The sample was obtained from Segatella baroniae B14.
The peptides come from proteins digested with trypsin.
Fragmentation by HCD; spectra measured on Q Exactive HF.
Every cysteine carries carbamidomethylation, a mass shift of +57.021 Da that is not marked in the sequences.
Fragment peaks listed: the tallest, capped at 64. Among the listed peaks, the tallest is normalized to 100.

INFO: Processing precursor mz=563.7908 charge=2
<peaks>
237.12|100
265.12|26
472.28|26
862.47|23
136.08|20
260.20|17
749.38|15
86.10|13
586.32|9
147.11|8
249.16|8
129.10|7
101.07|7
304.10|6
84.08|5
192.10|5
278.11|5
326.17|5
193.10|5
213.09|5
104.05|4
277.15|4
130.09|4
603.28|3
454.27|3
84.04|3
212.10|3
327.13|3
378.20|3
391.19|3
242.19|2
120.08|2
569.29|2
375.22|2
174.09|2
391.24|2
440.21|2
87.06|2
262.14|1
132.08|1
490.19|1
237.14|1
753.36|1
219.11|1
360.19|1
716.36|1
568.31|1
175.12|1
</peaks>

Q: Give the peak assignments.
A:
* 84.08 = imm. K-NH3
* 86.10 = imm. L/I
* 87.06 = imm. N
* 129.10 = y1-H2O
* 130.09 = y1-NH3
* 136.08 = imm. Y
* 147.11 = y1
* 212.10 = internal-NP
* 213.09 = internal-PD
* 237.12 = a2
* 242.19 = y2-H2O
* 249.16 = internal-YL-CO
* 260.20 = y2
* 265.12 = b2
* 277.15 = internal-YL
* 278.11 = internal-YN
* 326.17 = internal-PDL
* 327.13 = internal-NPD
* 360.19 = b3-H2O
* 375.22 = y3
* 378.20 = b3
* 391.19 = internal-LYN
* 440.21 = internal-NPDL
* 454.27 = y4-H2O
* 472.28 = y4
* 490.19 = internal-YNPD
* 568.31 = y5-H2O
* 569.29 = y5-NH3
* 586.32 = y5
* 749.38 = y6
* 862.47 = y7

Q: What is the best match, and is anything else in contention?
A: TYLYNPDLK (99%)

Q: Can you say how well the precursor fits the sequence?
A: The mass error is -3.2 ppm, as the calculated m/z is 563.7926.